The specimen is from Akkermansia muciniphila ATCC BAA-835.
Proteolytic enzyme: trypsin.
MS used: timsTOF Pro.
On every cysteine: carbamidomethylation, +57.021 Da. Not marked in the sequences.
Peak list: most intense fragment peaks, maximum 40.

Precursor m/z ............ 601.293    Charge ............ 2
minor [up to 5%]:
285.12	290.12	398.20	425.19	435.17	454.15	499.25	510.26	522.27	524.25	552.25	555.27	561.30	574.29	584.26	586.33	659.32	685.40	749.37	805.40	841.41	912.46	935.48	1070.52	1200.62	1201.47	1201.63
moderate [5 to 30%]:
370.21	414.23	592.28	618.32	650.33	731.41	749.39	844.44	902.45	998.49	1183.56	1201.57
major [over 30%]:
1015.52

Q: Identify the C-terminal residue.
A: Arginine, symbol R.

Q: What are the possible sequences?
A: MASYVQM(ox)SIR
Confidence: 90%

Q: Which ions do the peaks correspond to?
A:
- 290.12: b3
- 435.17: b4-18
- 522.27: y4
- 524.25: a5
- 552.25: b5
- 586.33: y5-64
- 592.28: p-18^2
- 650.33: y5
- 685.40: y6-64
- 749.39: y6
- 912.46: y7
- 1070.52: y9
- 1201.57: p

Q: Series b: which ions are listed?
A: b3 and b5.